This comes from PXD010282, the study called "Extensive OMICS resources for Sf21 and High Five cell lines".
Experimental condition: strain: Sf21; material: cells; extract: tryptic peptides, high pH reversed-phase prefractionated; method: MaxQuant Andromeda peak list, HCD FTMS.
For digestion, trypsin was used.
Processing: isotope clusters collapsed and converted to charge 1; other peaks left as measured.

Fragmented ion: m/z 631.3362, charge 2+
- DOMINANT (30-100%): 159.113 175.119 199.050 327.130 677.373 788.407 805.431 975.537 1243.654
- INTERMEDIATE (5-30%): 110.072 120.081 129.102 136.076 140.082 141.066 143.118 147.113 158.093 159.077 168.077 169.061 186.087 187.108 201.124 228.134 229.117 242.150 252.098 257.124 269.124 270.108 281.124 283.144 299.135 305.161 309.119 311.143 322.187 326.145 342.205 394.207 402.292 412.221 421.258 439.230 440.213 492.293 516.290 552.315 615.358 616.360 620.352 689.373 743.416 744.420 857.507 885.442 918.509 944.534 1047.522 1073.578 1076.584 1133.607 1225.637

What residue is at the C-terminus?
R = arginine.

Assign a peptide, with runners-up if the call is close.
QGTGLQGQAVFR - very strong

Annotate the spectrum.
y6 = 677.37 | y7 = 805.43 | y1 = 175.12 | b4-NH3 = 327.13 | y7-NH3 = 788.41 | y9 = 975.54 | y2 = 322.19 | b2-H2O = 168.08 | y4 = 492.29 | y10 = 1076.58 | imm F = 120.08 | b3-NH3 = 270.11 | y8 = 918.51 | b2 = 186.09 | b5-H2O = 439.23 | a2 = 158.09 | y3 = 421.26 | y11 = 1133.61 | y5 = 620.35 | y2-NH3 = 305.16 | b5-NH3 = 440.21 | b3-H2O = 269.12 | b2-NH3 = 169.06 | b4-H2O = 326.15 | int. GQA = 257.12 | int. GT = 159.08 | int. LQ = 242.15 | int. GT-H2O = 141.07

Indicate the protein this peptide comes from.
Another transcription unit protein isoform X1 (LOC118277909, A0A9R0ER76, Spodoptera frugiperda), residues 522 to 533; the same sequence is also encoded elsewhere (other genes: 2).